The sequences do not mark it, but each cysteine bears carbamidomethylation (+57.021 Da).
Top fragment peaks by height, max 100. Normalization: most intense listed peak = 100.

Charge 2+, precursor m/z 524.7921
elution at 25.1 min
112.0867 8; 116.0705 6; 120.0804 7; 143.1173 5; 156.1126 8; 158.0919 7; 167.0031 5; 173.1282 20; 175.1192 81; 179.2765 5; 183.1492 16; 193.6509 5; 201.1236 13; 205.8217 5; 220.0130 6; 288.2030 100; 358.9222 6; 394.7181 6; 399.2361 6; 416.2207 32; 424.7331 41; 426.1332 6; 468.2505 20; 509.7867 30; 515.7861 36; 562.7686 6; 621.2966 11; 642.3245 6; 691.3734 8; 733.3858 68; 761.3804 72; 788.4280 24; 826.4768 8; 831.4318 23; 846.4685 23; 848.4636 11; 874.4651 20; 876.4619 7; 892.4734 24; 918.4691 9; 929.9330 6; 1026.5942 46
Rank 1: LSPLAQELR plus a sodium ion in place of a proton (+21.982 Da), site not determined
Conf.: 0.90
Protein's organism: Bos taurus
Precursor neutral mass: 1047.570 Da
Labelled peaks:
ion	m/z
immonium R-NH3	112.0867
y1-NH3	158.0919
a2	173.1282
y1	175.1192
b2	201.1236
y2	288.2030
y7-NH3^2+	416.2207
y7^2+	424.7331
y8^2+	468.2505
prec-H2O^2+	515.7861
y5-NH3	621.2966
a7	733.3858
b7	761.3804
y7-NH3	831.4318
a8	846.4685
y7	848.4636
b8	874.4651
y8-NH3	918.4691

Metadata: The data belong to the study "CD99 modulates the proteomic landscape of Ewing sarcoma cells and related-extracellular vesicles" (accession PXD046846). Organism: Homo sapiens. Experimental condition: strain: TC-71; material: extracellular vesicles from cell culture medium; health: Ewing sarcoma; medium: IMDM with 10% vesicle-depleted fetal bovine serum; time: 24 h conditioning; extract: RIPA lysate, tryptic digest. Enzyme used for proteolysis: trypsin. The peptides were measured on Q Exactive.